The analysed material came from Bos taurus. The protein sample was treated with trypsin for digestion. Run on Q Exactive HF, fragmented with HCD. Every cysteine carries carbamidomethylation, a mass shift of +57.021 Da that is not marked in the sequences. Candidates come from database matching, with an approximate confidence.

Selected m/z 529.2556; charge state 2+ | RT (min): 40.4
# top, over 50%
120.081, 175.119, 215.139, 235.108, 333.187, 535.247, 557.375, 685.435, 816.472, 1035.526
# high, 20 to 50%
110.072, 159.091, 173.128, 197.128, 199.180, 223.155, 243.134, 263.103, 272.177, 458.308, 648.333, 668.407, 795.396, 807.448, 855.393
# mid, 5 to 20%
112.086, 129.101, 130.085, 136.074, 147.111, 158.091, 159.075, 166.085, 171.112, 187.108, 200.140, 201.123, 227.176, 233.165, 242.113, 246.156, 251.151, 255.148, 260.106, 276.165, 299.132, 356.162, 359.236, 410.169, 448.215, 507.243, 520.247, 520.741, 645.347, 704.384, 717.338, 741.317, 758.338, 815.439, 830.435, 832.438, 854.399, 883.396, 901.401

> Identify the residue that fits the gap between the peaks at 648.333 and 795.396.
The gap is 147.063, which matches phenylalanine (F), residue mass 147.068.

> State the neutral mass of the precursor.
1056.497 Da, where the mass equals 2 times (m/z − 1.00728).

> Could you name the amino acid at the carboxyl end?
Arginine, R.

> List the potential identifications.
DFFLSN(+0.98)ASR, 90%

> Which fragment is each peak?
175.12: y1, 235.11: a2, 535.25: y5, 120.08: imm. F, 333.19: y3, 263.10: b2, 648.33: y6, 795.40: y7, 855.39: a8, 448.22: y4, 883.40: b8, 520.25: parent-H2O++, 520.74: parent-NH3++, 410.17: b3, 158.09: y1-NH3, 112.09: imm. R-NH3

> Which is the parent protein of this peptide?
Calpain-1 catalytic subunit (CAPN1, Q27970), residues 465 to 473.

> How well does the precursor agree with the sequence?
Theoretical m/z = 529.2511, thus error = +8.5 ppm.

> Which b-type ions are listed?
b2, b3 and b8.